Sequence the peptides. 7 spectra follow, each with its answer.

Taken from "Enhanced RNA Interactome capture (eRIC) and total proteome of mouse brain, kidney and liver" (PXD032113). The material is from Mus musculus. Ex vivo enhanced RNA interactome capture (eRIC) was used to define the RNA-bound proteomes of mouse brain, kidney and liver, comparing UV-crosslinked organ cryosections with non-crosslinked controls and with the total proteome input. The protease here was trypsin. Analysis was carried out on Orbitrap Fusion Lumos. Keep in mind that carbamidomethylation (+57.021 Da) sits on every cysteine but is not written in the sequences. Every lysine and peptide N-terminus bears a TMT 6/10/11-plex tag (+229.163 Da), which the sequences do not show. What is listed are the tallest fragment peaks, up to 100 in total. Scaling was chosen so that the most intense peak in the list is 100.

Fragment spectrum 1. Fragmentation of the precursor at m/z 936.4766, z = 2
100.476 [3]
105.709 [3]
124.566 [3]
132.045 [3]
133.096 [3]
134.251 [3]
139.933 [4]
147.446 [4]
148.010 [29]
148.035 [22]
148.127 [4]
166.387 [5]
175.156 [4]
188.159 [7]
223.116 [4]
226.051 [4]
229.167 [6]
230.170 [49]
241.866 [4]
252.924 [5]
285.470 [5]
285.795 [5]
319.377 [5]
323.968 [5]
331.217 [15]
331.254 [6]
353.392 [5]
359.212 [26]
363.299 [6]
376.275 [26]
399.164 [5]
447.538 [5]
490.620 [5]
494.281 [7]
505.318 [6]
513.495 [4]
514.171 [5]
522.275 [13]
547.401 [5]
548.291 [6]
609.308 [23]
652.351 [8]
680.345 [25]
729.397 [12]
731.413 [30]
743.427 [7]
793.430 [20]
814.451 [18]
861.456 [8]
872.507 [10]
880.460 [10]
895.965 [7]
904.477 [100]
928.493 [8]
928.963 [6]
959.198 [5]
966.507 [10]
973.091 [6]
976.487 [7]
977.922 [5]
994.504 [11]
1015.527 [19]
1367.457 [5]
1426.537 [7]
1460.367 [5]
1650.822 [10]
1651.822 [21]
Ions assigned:
| m/z | ion |
|---|---|
| 230.170 | cleaved tag |
| 331.217 | a1 |
| 359.212 | b1 |
| 376.275 | y1 |
| 494.281 | a2 |
| 505.318 | y2 |
| 522.275 | b2 |
| 609.308 | b3 |
| 652.351 | a4 |
| 680.345 | b4 |
| 731.413 | y4 |
| 793.430 | b5 |
| 814.451 | y5-CH4SO |
| 880.460 | b6 |
| 904.477 | precursor-CH4SO 2+ |
| 928.493 | y6-CH4SO |
| 966.507 | a7 |
| 976.487 | b7-H2O |
| 994.504 | b7 |
| 1015.527 | y7-CH4SO |
Assignment: EYSALSNM[Oxidation]PEEK
Est. probability: 99%
Alternatives: none found
Precursor error: -0.1 ppm
Cleavages seen: 10 of 11

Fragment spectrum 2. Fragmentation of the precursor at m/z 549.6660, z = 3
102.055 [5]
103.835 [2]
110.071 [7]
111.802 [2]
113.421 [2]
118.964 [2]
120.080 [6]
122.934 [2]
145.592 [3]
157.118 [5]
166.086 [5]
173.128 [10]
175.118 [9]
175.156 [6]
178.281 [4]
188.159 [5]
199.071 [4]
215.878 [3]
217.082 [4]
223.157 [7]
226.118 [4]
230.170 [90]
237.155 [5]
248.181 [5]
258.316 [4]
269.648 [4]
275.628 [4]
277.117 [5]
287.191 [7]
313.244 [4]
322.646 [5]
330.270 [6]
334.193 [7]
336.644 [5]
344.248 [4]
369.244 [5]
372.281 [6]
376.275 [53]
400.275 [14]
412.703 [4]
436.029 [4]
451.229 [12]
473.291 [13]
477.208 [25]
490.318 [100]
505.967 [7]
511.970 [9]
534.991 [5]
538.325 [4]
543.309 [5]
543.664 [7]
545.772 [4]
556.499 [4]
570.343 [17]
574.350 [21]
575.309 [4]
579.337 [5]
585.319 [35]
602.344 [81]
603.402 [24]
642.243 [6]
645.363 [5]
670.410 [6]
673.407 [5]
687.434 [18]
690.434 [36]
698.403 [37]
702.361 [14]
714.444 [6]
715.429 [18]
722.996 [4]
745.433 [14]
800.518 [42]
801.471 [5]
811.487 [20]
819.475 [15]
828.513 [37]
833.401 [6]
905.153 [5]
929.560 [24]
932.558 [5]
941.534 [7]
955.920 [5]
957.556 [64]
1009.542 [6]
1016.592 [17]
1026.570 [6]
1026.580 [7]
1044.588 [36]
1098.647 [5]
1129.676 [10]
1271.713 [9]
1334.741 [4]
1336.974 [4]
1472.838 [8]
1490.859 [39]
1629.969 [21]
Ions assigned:
| m/z | ion |
|---|---|
| 102.055 | Imm-E |
| 199.071 | int. SE-H2O |
| 217.082 | int. SE |
| 230.170 | cleaved tag |
| 237.155 | b2 2+ |
| 376.275 | y1 |
| 473.291 | y2-NH3 |
| 490.318 | y2 |
| 543.664 | precursor-H2O 3+ |
| 574.350 | a3 |
| 579.337 | b8 2+ |
| 585.319 | b3-NH3 |
| 602.344 | b3 |
| 603.402 | y3 |
| 673.407 | y4-NH3 |
| 687.434 | a4 |
| 690.434 | y4 |
| 698.403 | b4-NH3 |
| 715.429 | b4 |
| 800.518 | a5 |
| 801.471 | y5-H2O |
| 811.487 | b5-NH3 |
| 819.475 | y5 |
| 828.513 | b5 |
| 929.560 | a6 |
| 932.558 | y6 |
| 957.556 | b6 |
| 1016.592 | a7 |
| 1026.580 | b7-H2O |
| 1044.588 | b7 |
| 1271.713 | b9 |
Assignment: RSELLESLNK
Est. probability: 99%
Alternatives: none found
Precursor error: -0.4 ppm
Cleavages seen: 8 of 9

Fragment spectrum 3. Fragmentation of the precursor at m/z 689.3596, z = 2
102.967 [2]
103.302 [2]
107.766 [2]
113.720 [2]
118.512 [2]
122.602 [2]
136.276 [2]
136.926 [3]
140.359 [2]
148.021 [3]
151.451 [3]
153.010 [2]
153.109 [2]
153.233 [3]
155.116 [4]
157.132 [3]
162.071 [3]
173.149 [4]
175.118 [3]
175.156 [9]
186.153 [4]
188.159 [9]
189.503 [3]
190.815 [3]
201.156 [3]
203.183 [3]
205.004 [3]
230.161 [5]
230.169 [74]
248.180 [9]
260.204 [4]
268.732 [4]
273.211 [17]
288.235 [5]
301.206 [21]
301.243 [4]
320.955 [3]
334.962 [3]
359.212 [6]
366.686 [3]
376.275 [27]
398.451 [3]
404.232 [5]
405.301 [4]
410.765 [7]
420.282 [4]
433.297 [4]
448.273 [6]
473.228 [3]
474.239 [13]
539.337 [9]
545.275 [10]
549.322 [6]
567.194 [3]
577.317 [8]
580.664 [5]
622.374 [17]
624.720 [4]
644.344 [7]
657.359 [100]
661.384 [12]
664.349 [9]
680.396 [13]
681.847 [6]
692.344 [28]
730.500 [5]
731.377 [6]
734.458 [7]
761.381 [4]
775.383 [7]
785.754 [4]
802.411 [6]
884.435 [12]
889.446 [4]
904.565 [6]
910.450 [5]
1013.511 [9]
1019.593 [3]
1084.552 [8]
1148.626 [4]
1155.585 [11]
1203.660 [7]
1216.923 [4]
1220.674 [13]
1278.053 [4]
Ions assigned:
| m/z | ion |
|---|---|
| 230.169 | cleaved tag |
| 273.211 | a1 |
| 301.206 | b1 |
| 376.275 | y1 |
| 420.282 | a2 |
| 448.273 | b2 |
| 539.337 | y2 |
| 549.322 | a3 |
| 577.317 | b3 |
| 622.374 | y3-CH4SO |
| 657.359 | precursor-CH4SO 2+ |
| 664.349 | a4 |
| 692.344 | b4 |
| 775.383 | b5-CH4SO |
| 1013.511 | y6-CH4SO |
Assignment: AFEDM[Oxidation]YK
Est. probability: 98%
Alternatives: none found
Precursor error: -0.4 ppm
Cleavages seen: 6 of 6

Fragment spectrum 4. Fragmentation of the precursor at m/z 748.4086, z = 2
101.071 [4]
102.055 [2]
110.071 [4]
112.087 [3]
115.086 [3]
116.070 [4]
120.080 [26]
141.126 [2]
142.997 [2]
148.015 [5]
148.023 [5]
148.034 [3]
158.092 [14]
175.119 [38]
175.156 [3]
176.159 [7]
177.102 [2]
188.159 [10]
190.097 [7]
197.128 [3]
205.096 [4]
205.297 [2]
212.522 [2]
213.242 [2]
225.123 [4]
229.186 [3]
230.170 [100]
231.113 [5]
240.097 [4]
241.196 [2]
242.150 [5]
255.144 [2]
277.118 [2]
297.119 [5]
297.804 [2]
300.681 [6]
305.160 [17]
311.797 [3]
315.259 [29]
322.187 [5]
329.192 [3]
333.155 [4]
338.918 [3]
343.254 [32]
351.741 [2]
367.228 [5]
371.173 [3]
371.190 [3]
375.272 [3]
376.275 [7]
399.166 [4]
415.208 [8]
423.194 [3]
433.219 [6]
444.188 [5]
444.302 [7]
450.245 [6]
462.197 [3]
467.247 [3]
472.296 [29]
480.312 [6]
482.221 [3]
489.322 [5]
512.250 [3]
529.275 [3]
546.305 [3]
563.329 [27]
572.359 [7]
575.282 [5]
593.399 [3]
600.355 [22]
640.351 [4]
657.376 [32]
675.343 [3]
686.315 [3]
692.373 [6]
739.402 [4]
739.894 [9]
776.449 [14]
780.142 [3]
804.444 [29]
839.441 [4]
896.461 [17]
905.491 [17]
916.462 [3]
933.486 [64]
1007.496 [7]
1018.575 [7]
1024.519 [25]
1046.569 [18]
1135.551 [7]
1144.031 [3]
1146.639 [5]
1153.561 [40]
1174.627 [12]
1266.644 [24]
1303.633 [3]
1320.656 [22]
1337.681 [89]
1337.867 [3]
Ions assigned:
| m/z | ion |
|---|---|
| 101.071 | Imm-Q |
| 102.055 | Imm-E |
| 112.087 | Imm-R-NH3 |
| 120.080 | Imm-F |
| 158.092 | y1-NH3 |
| 175.119 | y1 |
| 177.102 | int. GF-CO |
| 205.096 | int. GF |
| 230.170 | cleaved tag |
| 242.150 | int. LQ |
| 277.118 | int. FE |
| 305.160 | y2-NH3 |
| 315.259 | a1 |
| 322.187 | y2 |
| 333.155 | int. QGF |
| 343.254 | b1 |
| 371.190 | int. ELQ |
| 433.219 | y3-NH3 |
| 444.302 | a2 |
| 450.245 | y3 |
| 462.197 | int. EQGF |
| 472.296 | b2 |
| 546.305 | y4-NH3 |
| 563.329 | y4 |
| 572.359 | a3 |
| 600.355 | b3 |
| 640.351 | b4-NH3 |
| 657.376 | b4 |
| 675.343 | y5-NH3 |
| 692.373 | y5 |
| 739.402 | precursor-H2O 2+ |
| 739.894 | precursor-NH3 2+ |
| 776.449 | a5 |
| 804.444 | b5 |
| 839.441 | y6 |
| 896.461 | y7 |
| 905.491 | a6 |
| 916.462 | b6-NH3 |
| 933.486 | b6 |
| 1007.496 | y8-NH3 |
| 1018.575 | a7 |
| 1024.519 | y8 |
| 1046.569 | b7 |
| 1135.551 | y9-H2O |
| 1146.639 | a8 |
| 1153.561 | y9 |
| 1174.627 | b8 |
Assignment: LEQGFELQFR
Est. probability: 99%
Alternatives: none found
Precursor error: -0.5 ppm
Cleavages seen: 9 of 9

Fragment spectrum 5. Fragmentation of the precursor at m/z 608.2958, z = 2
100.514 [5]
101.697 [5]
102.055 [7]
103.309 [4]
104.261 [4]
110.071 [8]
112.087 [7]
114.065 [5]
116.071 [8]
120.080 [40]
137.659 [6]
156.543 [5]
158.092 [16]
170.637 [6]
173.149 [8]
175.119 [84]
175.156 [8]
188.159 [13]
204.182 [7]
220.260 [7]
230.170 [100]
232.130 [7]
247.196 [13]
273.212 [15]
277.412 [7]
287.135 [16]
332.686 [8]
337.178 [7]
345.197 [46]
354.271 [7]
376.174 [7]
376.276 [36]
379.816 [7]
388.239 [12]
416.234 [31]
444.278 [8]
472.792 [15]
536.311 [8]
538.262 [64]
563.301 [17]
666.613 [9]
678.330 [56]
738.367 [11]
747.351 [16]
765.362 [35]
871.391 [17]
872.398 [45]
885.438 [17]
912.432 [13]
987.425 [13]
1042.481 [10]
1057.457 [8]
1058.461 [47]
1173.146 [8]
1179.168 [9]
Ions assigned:
| m/z | ion |
|---|---|
| 102.055 | Imm-E |
| 112.087 | Imm-R-NH3 |
| 120.080 | Imm-F |
| 158.092 | y1-NH3 |
| 175.119 | y1 |
| 230.170 | cleaved tag |
| 287.135 | y2-NH3 |
| 345.197 | b1 |
| 388.239 | a2 |
| 416.234 | b2 |
| 538.262 | y4 |
| 563.301 | b3 |
| 678.330 | b4 |
| 747.351 | b5-H2O |
| 765.362 | b5 |
| 871.391 | y7 |
| 912.432 | b6 |
Assignment: DAFDSFER
Est. probability: 99%
Alternatives: none found
Precursor error: -0.0 ppm
Cleavages seen: 7 of 7

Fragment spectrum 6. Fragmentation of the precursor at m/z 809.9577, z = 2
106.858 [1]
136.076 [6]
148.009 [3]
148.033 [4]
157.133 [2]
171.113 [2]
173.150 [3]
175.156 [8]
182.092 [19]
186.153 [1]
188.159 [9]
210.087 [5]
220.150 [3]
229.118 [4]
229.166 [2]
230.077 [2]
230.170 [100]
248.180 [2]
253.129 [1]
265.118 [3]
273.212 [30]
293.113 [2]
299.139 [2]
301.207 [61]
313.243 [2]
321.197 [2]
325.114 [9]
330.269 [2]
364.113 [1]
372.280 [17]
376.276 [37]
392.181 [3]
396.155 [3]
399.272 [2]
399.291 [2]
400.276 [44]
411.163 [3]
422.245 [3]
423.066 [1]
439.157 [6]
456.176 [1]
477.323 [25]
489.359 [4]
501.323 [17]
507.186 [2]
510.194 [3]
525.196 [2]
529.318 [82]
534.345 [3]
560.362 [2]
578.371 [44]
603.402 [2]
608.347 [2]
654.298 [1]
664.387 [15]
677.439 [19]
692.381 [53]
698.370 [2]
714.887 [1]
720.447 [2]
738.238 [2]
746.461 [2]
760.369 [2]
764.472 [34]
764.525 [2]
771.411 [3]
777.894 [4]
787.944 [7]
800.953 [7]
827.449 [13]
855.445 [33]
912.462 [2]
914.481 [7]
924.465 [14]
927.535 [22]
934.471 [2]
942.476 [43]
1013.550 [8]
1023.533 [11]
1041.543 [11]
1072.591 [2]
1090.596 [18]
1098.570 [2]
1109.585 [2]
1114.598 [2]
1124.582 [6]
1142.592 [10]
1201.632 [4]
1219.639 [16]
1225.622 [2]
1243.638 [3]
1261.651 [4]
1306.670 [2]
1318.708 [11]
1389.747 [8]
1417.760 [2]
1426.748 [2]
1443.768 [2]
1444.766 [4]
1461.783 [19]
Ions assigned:
| m/z | ion |
|---|---|
| 136.076 | Imm-Y |
| 229.118 | int. VE |
| 230.170 | cleaved tag |
| 265.118 | int. EY-CO |
| 273.212 | a1 |
| 293.113 | int. EY |
| 301.207 | b1 |
| 372.280 | a2 |
| 376.276 | y1 |
| 392.181 | int. VEY |
| 400.276 | b2 |
| 456.176 | int. EYY |
| 477.323 | y2 |
| 501.323 | a3 |
| 529.318 | b3 |
| 560.362 | y3-H2O |
| 578.371 | y3 |
| 664.387 | a4 |
| 677.439 | y4 |
| 692.381 | b4 |
| 746.461 | y5-H2O |
| 764.472 | y5 |
| 800.953 | precursor-H2O 2+ |
| 827.449 | a5 |
| 855.445 | b5 |
| 914.481 | a6 |
| 924.465 | b6-H2O |
| 927.535 | y6 |
| 942.476 | b6 |
| 1013.550 | a7 |
| 1023.533 | b7-H2O |
| 1041.543 | b7 |
| 1072.591 | y7-H2O |
| 1090.596 | y7 |
| 1114.598 | a8 |
| 1124.582 | b8-H2O |
| 1142.592 | b8 |
| 1201.632 | y8-H2O |
| 1219.639 | y8 |
| 1225.622 | b9-H2O |
| 1243.638 | b9 |
| 1318.708 | y9 |
Assignment: AVEYYSVTTK
Est. probability: 99%
Alternatives: none found
Precursor error: -0.7 ppm
Cleavages seen: 9 of 9

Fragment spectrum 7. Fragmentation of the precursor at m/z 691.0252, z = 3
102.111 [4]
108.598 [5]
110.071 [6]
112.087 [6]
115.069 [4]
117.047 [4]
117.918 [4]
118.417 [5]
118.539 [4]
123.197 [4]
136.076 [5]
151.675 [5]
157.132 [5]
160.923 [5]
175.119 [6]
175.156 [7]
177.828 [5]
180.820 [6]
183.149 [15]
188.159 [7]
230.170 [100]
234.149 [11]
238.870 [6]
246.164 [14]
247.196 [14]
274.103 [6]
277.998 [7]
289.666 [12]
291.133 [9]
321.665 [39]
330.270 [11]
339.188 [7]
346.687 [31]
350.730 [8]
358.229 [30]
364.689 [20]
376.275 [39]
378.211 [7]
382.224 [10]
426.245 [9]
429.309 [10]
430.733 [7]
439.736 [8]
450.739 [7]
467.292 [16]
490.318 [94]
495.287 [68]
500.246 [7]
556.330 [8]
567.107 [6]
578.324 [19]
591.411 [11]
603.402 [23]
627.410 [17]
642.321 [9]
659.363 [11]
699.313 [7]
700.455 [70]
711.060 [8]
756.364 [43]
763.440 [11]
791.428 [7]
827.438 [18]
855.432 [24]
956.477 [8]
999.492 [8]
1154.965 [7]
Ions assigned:
| m/z | ion |
|---|---|
| 110.071 | Imm-H |
| 230.170 | cleaved tag |
| 274.103 | int. SGE |
| 321.665 | b3 2+ |
| 350.730 | y4 2+ |
| 358.229 | b1 |
| 376.275 | y1 |
| 467.292 | a2 |
| 490.318 | y2 |
| 495.287 | b2 |
| 500.246 | b7 2+ |
| 578.324 | b3-CH4SO |
| 603.402 | y3 |
| 642.321 | b3 |
| 700.455 | y4 |
| 756.364 | b4 |
| 827.438 | a5 |
| 855.432 | b5 |
| 999.492 | b7 |
Assignment: QHM[Oxidation]NVSGEENPLNK
Est. probability: 99%
Alternatives: none found
Precursor error: -1.5 ppm
Cleavages seen: 10 of 13